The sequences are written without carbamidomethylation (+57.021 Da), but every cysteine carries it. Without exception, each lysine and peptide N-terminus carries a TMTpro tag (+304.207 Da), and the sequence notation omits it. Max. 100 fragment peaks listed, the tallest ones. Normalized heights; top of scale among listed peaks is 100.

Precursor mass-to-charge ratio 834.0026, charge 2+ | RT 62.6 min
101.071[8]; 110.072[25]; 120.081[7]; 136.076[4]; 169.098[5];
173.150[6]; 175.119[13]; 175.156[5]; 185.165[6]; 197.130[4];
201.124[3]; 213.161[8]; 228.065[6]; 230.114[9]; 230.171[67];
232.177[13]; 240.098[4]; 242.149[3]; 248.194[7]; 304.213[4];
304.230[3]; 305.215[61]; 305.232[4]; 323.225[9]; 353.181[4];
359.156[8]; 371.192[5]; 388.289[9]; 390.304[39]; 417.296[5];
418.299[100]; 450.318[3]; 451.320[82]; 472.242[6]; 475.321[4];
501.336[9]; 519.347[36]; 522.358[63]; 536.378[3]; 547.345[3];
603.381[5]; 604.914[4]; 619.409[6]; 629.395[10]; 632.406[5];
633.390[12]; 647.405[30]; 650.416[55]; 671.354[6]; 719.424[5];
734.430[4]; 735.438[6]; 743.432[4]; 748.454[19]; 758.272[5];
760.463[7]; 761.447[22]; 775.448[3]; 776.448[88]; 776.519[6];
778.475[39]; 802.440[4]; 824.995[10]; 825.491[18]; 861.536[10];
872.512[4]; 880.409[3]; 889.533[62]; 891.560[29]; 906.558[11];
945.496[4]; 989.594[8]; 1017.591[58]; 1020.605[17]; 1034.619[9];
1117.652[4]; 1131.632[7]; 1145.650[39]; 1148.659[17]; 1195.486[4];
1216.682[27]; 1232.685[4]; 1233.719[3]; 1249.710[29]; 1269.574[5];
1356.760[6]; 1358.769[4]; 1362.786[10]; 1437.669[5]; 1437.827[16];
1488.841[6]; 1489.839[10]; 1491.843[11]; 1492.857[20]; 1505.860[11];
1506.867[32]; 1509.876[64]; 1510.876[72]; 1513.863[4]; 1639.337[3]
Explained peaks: 101.071 (Q immonium), 230.114 (internal TQ), 242.149 (internal LQ), 305.215 (cleaved tag), 353.181 (internal QEL-H2O), 359.156 (internal TQE), 371.192 (internal QEL), 390.304 (a1), 418.299 (b1), 451.320 (y1), 472.242 (internal TQEL), 501.336 (b2-H2O), 519.347 (b2), 522.358 (y2), 619.409 (a3), 629.395 (b3-H2O), 632.406 (y3-H2O), 633.390 (y3-NH3), 647.405 (b3), 650.416 (y3), 748.454 (a4), 760.463 (y4-H2O), 761.447 (y4-NH3), 776.448 (b4), 778.475 (y4), 824.995 (precursor-H2O++), 825.491 (precursor-NH3++), 861.536 (a5), 872.512 (b5-NH3), 889.533 (b5), 891.560 (y5), 989.594 (a6), 1017.591 (b6), 1020.605 (y6), 1117.652 (a7), 1131.632 (y7-NH3), 1145.650 (b7), 1148.659 (y7), 1216.682 (b8), 1232.685 (y8-NH3), 1249.710 (y8)
Suggested sequence: LTQELQQAK
Estimated probability: 99%
Chemical formula: C61[13C]14H129N15[15N]4O22
Calculated mass: 1665.9911 Da
Precursor error: -0.3 ppm
Share of listed intensity explained: 64%
Bond coverage: 8 of 8
Protein match: Centromere protein F (CENPF, P49454)
Position in protein: 421-429
Protein's organism: Homo sapiens
Order not fixed by the main ion series: none

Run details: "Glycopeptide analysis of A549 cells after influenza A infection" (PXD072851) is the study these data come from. Host proteins cross-linked to influenza A haemagglutinin were knocked down by siRNA in A549 cells, and the effect on the host proteome and on haemagglutinin glycosylation after infection was measured. Full proteome and glycopeptide-enriched samples were TMT-labelled, pooled and pre-fractionated before LC-MS/MS; these runs are full-proteome fractions of one TMT set. Cells lysed in strong lysis buffer, trypsin digestion, TMT labelling, glycopeptide enrichment with phenylboronic acid beads (glyco proteome), off-line pre-fractionation, nano-LC-MS/MS on Orbitrap (Q Exactive Plus / Exploris 480). Experimental condition: organism: Homo sapiens; influenza A virus; strain: A549; material: cells; fraction: F14. Proteolysis was carried out with trypsin. Note that fragmentation was by HCD.